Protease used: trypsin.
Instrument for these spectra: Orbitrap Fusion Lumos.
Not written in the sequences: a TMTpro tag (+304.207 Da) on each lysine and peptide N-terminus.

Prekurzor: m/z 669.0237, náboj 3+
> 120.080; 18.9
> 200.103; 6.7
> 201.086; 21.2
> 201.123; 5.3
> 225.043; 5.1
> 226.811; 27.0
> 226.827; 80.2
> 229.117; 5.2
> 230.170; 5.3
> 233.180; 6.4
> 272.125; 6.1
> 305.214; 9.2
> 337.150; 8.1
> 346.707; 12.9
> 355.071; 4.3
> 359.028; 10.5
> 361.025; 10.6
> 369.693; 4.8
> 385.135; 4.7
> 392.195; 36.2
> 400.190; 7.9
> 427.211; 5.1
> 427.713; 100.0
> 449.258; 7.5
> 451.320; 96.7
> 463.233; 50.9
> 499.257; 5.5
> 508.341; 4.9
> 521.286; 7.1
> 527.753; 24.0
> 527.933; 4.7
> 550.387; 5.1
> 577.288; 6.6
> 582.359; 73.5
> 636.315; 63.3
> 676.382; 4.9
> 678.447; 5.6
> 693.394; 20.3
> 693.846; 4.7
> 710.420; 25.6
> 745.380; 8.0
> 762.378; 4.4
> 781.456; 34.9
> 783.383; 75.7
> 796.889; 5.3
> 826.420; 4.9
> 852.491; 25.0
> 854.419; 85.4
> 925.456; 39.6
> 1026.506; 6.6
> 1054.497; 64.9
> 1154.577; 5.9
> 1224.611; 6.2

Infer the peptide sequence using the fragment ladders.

Given a precursor m/z of 669.0237 and a charge of 3+, the neutral mass equals 2004.049 Da.

y series, reading in from the C-terminus, initial value water plus a proton (19.018):
y1 451.320: +432.302 = K(+304.21)
y2 582.359: +131.039 = M
y3 710.420: +128.061 = Q
y4 781.456: +71.036 = A
y5 852.491: +71.035 = A
Subtracting the last y ion from MH+: 1152.57 = a gap, left open

b ladder from the N-terminus, baseline proton = 1.007:
b2 521.286: +520.279 = a gap (could be D + T, or E + S, after taking off the terminal +304.21, in either order)
b3 636.315: +115.029 = D
b4 783.383: +147.068 = F
b5 854.419: +71.036 = A
b6 925.456: +71.037 = A
b7 1054.497: +129.041 = E
b9 1224.611: +170.114 = a gap (could be A + V, or G + L/I, in either order)

Across the two ladders, b 1054.497 to the complement of y 852.491: 99.08 = V

So far the sequence reads (520.279 Da)DFAAEVAAQMK, with masses in place of the unread parts.

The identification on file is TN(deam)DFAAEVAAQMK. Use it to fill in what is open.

520.279 = (tmtpro)-TN(deam) (calculated 520.282)
Total: 2004.048 Da calculated, 2004.049 Da from the precursor.

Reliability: very high
Assigned peaks:
mz,ion
120.080,immonium F
200.103,AQ internal
201.086,AE internal
201.123,EV-CO internal
229.117,EV internal
272.125,AAE internal
305.214,intact tag
451.320,y1
521.286,b2
582.359,y2
636.315,b3
693.394,y3-NH3
710.420,y3
781.456,y4
783.383,b4
826.420,a5
852.491,y5
854.419,b5
925.456,b6
1026.506,a7
1054.497,b7
1224.611,b9